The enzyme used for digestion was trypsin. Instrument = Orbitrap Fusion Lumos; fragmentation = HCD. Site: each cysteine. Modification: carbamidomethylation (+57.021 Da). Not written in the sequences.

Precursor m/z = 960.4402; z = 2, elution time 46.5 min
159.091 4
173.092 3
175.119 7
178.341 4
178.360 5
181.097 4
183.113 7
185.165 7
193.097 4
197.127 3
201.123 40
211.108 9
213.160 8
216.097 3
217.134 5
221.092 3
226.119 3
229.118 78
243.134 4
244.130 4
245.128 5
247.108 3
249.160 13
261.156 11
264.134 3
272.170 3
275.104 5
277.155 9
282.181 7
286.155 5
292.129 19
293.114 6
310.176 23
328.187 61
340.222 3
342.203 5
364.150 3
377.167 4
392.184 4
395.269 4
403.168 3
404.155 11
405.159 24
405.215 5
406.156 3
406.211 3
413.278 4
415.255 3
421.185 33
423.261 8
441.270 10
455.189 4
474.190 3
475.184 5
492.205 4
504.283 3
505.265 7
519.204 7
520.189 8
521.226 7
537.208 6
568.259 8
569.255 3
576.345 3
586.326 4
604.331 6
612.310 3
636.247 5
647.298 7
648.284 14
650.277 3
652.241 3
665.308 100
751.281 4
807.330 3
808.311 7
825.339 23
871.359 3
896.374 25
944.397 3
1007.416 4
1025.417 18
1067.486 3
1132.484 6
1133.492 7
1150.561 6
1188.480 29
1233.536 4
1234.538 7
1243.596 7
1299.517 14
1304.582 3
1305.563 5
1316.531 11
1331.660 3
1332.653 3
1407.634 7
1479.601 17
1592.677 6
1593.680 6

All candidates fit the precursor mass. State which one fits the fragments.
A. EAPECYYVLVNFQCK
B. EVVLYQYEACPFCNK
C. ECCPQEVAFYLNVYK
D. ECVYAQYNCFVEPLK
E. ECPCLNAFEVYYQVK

B = EVVLYQYEACPFCNK. Matched b and y fragment ions: 0 for A, 15 for B, 1 for C, 0 for D and 0 for E.

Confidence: secure
Peak annotations:
- 261.156: y2 +NK
- 421.185: y3 +C
- 568.259: y4 +F
- 665.308: y5 +P
- 825.339: y6 +C
- 896.374: y7 +A
- 1025.417: y8 +E
- 1188.480: y9 +Y
- 1316.531: y10 +Q
- 1479.601: y11 +Y
- 1592.677: y12 +L
- 229.118: b2 +EV
- 328.187: b3 +V
- 441.270: b4 +L
- 604.331: b5 +Y
- 244.130: y2-NH3
- 404.155: y3-NH3
- 648.284: y5-NH3
- 808.311: y6-NH3
- 1007.416: y8-H2O
- 1299.517: y10-NH3
- 211.108: b2-H2O
- 310.176: b3-H2O
- 423.261: b4-H2O
- 586.326: b5-H2O
- 201.123: a2
- 413.278: a4
- 185.165: int VL-CO
- 213.160: int VL
- 217.134: int PF-CO
- 245.128: int PF
- 249.160: int LY-CO
- 264.134: int YQ-CO
- 275.104: int YE-H2O
- 277.155: int LY
- 292.129: int YQ
- 293.114: int YE
- 364.150: int YEA
- 405.159: int CPF
- 405.215: int LYQ
- 455.189: int YQY
- 492.205: int QYEA
- 504.283: int VLYQ
- 519.204: int PFCN
- 1593.680: y12+i